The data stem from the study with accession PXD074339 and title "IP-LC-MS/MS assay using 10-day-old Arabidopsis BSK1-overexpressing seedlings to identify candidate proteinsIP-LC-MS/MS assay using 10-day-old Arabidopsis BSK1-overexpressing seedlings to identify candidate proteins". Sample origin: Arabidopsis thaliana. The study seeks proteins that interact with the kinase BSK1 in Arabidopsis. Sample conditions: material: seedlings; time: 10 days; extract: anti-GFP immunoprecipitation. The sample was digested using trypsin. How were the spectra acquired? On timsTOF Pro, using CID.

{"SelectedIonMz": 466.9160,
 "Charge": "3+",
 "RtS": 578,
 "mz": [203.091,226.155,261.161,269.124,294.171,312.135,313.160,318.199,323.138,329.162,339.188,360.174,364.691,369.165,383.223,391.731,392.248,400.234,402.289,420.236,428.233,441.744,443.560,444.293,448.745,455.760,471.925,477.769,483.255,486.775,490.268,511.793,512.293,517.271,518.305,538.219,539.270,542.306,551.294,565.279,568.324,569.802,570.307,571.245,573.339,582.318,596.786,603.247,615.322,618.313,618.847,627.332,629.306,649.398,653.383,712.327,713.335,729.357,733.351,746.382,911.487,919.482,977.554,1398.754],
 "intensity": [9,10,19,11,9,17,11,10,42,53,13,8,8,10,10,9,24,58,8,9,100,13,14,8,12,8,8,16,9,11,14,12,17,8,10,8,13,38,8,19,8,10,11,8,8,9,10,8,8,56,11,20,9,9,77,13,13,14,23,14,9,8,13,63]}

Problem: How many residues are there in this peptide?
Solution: 12 residues in total.

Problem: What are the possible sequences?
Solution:
#1 GRDVPKQELDNK	99%

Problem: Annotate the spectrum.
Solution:
261.161	y2
312.135	b3-NH3
329.162	b3
364.691	y6-H2O 2+
400.234	a4
428.233	b4
512.293	b9 2+
569.802	b10 2+
570.307	b10 2+ isotope
618.313	y5
653.383	b6
729.357	y6-NH3
746.382	y6
1398.754	parent

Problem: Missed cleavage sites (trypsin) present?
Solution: 2, after R2 and K6.

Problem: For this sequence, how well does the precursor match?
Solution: We calculate m/z 466.9160, so the error is -0.1 ppm.